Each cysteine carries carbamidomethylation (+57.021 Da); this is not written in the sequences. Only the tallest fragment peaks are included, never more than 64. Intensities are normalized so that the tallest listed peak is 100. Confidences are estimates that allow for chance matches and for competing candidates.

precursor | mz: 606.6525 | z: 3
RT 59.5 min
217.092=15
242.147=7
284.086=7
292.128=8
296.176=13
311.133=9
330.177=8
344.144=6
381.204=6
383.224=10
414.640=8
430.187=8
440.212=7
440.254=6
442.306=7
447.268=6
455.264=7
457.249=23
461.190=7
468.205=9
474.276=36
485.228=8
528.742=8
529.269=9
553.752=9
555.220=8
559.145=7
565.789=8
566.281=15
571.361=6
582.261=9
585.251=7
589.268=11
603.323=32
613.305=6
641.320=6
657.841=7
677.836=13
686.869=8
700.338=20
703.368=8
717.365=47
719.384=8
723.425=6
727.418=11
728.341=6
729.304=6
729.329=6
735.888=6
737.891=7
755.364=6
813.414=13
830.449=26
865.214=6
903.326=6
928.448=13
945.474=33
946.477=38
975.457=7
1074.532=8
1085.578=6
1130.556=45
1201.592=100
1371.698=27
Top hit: FSLVGIAGQDLNEGNRK
Match confidence: 99%
Molecular formula: C78H128N24O26
Calculated mass: 1816.9432 Da
Share of listed intensity explained: 57%
Backbone bonds with an ion: 10 of 16
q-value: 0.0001
Order taken from the database: F1-L3, G8-Q9, G14-K17
Peak assignments: y4-NH3 (457.25), y4 (474.28), y5 (603.32), y12^2+ (657.84), y13-NH3^2+ (677.84), y6-NH3 (700.34), y6 (717.37), b8-H2O (727.42), y14^2+ (735.89), y7-NH3 (813.41), y7 (830.45), y8-NH3 (928.45), y8 (945.47), y8 isotope (946.48), y10 (1130.56), y11 (1201.59), y13 (1371.70)

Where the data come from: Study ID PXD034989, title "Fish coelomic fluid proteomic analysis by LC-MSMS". Peptides were produced with trypsin as the protease. Which instrument? timsTOF Pro.